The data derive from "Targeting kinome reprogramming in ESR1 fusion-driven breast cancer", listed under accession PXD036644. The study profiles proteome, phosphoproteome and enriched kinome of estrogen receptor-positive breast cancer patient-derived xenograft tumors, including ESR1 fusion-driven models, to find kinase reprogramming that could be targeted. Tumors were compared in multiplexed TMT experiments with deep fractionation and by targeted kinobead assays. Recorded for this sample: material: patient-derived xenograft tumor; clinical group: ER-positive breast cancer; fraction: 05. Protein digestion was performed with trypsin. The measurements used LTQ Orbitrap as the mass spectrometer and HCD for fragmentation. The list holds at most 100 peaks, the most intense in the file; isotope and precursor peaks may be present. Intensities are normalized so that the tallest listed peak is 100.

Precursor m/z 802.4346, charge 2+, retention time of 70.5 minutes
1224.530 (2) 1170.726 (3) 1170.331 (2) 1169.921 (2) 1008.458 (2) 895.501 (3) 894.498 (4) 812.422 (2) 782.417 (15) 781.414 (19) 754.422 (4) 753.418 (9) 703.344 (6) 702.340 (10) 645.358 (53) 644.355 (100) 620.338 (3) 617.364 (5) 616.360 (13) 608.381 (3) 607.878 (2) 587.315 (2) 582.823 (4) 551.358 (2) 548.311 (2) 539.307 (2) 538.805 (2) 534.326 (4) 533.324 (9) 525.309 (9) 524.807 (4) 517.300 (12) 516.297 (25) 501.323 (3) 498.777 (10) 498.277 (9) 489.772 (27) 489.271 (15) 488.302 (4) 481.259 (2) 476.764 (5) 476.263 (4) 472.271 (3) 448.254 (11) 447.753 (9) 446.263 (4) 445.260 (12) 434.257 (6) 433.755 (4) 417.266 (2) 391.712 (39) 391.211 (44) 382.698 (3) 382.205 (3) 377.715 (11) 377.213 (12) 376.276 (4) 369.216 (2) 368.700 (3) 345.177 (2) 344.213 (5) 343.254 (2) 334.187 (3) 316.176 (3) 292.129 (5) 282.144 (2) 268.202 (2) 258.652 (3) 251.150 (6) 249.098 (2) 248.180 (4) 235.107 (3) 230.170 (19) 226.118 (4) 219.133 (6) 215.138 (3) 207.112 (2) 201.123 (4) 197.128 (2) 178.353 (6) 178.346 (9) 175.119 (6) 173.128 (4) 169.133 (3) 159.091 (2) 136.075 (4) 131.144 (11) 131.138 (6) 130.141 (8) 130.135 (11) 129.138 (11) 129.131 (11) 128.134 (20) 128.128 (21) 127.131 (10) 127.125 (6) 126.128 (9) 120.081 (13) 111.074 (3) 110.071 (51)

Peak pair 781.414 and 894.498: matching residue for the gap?
Taking the difference yields 113.084, in agreement with leucine or isoleucine (L/I), residue mass 113.084.

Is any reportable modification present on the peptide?
Yes. Reportable: a TMT 6/10/11-plex tag on the N-terminus.

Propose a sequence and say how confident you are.
[+229.1629]-NTAQHLTVSGFSL
Estimated confidence: 0.99
Other possibilities: none close

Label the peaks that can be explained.
644.36 b4
645.36 b4 13C
110.07 H immonium
516.30 b3
128.13 reporter ion
128.13 reporter ion
230.17 whole tag
781.41 b5
782.42 b5 13C
489.27 b7-H2O(2+)
616.36 a4
120.08 F immonium
517.30 b3 13C
445.26 b2
130.14 reporter ion
129.13 reporter ion
129.14 reporter ion
131.14 reporter ion
127.13 reporter ion
498.78 b7(2+) 13C
447.75 b6(2+)
126.13 reporter ion
498.28 b7(2+)
753.42 a5
130.14 reporter ion
131.14 reporter ion
251.15 int HL
219.13 y2
127.13 reporter ion
344.21 b1
617.36 a4 13C
292.13 int SGF
754.42 a5 13C
894.50 b6
446.26 b2 13C
201.12 y2-H2O
488.30 a3
895.50 b6 13C
111.07 H immonium 13C
235.11 int FS
215.14 int LT
197.13 int LT-H2O
539.31 b8-H2O(2+) 13C
417.27 a2
345.18 int TVSG
538.81 b8-H2O(2+)
207.11 int FS-CO

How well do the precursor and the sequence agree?
m/z calculated: 802.4357. Resulting error: -1.4 ppm.

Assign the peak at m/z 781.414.
At m/z 781.414: b5, corresponding to the first 5 residues (NTAQH), charge 1+.

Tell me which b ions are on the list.
b1, b2, b3, b4, b5, b6 and b7.